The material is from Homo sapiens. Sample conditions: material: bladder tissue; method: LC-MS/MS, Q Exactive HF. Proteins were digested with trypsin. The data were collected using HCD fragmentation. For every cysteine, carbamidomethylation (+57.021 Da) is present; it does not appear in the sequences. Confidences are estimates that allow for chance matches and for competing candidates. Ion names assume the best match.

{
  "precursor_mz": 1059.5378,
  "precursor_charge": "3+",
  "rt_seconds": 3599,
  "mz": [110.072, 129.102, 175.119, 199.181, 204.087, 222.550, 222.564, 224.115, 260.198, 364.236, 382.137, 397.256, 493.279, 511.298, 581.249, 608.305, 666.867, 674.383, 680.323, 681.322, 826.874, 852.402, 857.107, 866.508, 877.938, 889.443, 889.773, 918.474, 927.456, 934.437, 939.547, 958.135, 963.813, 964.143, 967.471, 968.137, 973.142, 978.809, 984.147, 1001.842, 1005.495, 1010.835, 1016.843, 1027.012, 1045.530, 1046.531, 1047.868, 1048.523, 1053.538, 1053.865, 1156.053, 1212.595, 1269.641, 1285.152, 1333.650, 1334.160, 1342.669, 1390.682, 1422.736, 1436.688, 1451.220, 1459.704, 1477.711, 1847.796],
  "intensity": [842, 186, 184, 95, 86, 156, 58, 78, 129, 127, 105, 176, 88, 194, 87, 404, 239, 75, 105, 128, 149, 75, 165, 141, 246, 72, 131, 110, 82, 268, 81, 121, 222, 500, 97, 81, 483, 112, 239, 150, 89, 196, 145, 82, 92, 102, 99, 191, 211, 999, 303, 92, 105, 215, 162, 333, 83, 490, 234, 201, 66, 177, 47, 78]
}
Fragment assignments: 260.198 y2, 397.256 y3, 511.298 y4, 866.508 y7, 877.938 y15++, 1285.152 y22++, 1342.669 y23++, 984.147 y25+++, 364.236 b3, 493.279 b4, 608.305 b5, 1422.736 b12, 918.474 b15++, 1156.053 b20++, 1212.595 b21++, 1333.650 b23++, 1390.682 b24++, 129.102 y1-H2O, 1334.160 y23-NH3++, 199.181 a2, 1053.538 p-H2O+++, 1053.865 p-NH3+++, 382.137 internal-HED, 110.072 imm. H
Top hit: LIHEDGIIRPYDRQESEGSDLLENHIK (90%)
Modifications: none
Neutral mass: 3175.592 Da